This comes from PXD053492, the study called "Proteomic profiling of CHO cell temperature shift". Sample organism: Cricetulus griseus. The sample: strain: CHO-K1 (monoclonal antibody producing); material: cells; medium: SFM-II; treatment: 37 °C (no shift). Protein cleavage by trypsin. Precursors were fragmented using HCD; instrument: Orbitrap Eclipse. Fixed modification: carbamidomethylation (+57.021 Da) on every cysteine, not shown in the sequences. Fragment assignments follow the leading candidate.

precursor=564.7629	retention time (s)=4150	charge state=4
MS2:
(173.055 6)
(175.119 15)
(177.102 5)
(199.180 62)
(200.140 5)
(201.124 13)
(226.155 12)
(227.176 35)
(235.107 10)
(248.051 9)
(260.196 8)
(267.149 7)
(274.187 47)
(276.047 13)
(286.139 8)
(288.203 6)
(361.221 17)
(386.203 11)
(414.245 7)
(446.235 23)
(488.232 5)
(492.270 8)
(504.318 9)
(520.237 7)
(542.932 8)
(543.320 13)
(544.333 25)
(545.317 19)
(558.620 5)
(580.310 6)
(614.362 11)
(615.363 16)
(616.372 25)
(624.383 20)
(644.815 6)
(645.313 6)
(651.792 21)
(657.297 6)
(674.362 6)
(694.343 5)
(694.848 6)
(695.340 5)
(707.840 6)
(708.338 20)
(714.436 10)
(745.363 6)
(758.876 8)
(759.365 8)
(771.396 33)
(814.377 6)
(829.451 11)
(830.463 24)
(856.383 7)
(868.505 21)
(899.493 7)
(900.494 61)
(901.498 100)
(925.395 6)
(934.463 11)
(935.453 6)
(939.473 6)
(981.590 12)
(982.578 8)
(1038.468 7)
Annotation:
mz,ion
175.119,y1
274.187,y2
446.235,y4
771.396,y7
386.203,y7++
934.463,y8
580.310,y10++
745.363,y13++
542.932,y14+++
695.340,y17+++
173.055,b2
856.383,b14++
Best candidate: GDFFYHSENPKYPEVGDVR [0.99]
Formula: C103H142N26O32
Share of listed intensity explained: 19%
Protein: Transmembrane protein 43 (Tmem43, G3GS14)
Residues: 222-240
Stretches of unproven order: G1-D2, F3-Y5, S7-N9, P10-K11, P13-E14, G16-D17